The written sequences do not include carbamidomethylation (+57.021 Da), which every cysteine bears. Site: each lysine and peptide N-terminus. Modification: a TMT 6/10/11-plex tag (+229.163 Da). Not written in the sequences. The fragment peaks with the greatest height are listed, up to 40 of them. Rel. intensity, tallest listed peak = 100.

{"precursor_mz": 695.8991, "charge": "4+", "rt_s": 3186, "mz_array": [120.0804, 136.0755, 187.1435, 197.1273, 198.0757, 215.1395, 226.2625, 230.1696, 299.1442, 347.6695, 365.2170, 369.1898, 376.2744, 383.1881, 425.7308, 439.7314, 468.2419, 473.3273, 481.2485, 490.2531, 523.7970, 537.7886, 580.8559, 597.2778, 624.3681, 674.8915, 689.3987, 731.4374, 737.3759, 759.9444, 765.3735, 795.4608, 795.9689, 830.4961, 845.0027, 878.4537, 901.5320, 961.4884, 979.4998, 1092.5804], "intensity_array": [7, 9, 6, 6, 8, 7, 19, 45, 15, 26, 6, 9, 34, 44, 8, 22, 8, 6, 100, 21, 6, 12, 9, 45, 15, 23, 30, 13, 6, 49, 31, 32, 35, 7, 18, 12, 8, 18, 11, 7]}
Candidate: HDDPALTLVAGLTSNKPTDK
Confidence: 0.99
Chemical formula: C114[13C]12H209N28[15N]3O38; Calculated monoisotopic mass: 2779.5688 Da; Share of listed intensity explained: 88%; Bonds covered: 14 of 19; Protein: Pyridoxal-dependent decarboxylase domain-containing protein 1 (PDXDC1, Q6P996); Residues: 316-335; Organism: Homo sapiens; Measured neutral mass: 2779.567 Da; Order not shown by the fragments: H1-D3, N15-K16, P17-D19
Annotation: b7-18^2+ at 481.2485, y10^2+ at 759.9444, b3 at 597.2778, whole tag at 230.1696, b5^2+ at 383.1881, y11^2+ iso1 at 795.9689, y1 at 376.2744, y11^2+ at 795.4608, b5 at 765.3735, y4 at 689.3987, b4^2+ at 347.6695, y8^2+ at 674.8915, b6^2+ at 439.7314, b7^2+ at 490.2531, y12^2+ at 845.0027, b7-18 at 961.4884, y7^2+ at 624.3681, b3^2+ at 299.1442, y9^2+ at 731.4374, b6 at 878.4537, b8-18^2+ at 537.7886, b7 at 979.4998, y6^2+ at 580.8559, y13^2+ at 901.5320, int. LT at 215.1395, b8 at 1092.5804, int. LT-28 at 187.1435, a5 at 737.3759, int. LT-18 at 197.1273

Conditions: Taxon: Homo sapiens. Peptides were produced with trypsin as the protease. Spectra from Orbitrap Fusion, fragmentation method HCD.